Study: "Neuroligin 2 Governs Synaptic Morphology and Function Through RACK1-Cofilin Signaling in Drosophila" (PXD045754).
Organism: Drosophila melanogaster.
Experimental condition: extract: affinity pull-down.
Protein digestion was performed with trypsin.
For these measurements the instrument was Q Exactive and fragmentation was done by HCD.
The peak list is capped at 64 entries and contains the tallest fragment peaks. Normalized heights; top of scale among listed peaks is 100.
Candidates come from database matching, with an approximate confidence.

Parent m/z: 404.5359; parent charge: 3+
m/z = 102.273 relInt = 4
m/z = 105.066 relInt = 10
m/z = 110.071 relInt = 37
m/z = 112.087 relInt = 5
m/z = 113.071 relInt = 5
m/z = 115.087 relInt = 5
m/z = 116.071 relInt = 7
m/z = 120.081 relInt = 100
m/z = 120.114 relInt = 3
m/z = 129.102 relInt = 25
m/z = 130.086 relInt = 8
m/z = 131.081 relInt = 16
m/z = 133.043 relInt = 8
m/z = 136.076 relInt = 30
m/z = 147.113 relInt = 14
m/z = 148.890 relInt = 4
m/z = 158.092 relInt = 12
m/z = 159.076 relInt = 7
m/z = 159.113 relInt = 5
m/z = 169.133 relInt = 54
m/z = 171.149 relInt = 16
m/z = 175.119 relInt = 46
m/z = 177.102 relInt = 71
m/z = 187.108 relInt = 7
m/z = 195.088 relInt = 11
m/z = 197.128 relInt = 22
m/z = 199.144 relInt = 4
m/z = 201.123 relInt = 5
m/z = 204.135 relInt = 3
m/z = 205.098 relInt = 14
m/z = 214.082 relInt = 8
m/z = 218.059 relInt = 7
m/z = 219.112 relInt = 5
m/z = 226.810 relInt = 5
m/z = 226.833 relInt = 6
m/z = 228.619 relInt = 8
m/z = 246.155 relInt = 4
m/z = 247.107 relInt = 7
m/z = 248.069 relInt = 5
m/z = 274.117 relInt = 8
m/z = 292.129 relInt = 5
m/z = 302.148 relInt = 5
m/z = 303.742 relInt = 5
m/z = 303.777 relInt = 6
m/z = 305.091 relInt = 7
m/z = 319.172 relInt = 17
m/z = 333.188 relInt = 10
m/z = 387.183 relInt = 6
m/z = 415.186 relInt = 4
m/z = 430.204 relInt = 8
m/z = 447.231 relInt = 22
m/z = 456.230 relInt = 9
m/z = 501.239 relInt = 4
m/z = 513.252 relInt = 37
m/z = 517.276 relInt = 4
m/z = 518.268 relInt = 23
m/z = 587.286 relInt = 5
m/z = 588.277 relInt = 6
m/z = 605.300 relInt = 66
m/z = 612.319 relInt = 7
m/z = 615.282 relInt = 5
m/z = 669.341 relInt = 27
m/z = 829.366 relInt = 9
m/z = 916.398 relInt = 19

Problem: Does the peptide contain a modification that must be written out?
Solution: Yes, the peptide carries carbamidomethylation on C5.

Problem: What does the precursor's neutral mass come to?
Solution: The m/z less the proton mass (1.00728), all multiplied by 3, is 1210.586 Da.

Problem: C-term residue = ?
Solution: Residue: arginine (R).

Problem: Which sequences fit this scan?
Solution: PVVSC[+57.0215]GVGHGSR - firm, 99%

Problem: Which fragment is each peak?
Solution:
m/z 169.133: a2
m/z 175.119: y1
m/z 513.252: y5
m/z 110.071: H immonium
m/z 669.341: y7
m/z 197.128: b2
m/z 916.398: y9
m/z 319.172: y3
m/z 158.092: y1-NH3
m/z 829.366: y8
m/z 456.230: y4
m/z 133.043: C(cam) immonium
m/z 228.619: y4++
m/z 612.319: y6
m/z 305.091: internal SC[+57.0215]G
m/z 112.087: R-NH3 immonium
m/z 302.148: y3-NH3
m/z 415.186: y8++

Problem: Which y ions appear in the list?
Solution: y1, y3, y4, y5, y6, y7, y8 and y9.

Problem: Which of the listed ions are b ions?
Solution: b2.

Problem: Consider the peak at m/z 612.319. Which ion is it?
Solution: That's y6 at m/z 612.319, in other words the last 6 residues (VGHGSR), charge 1+.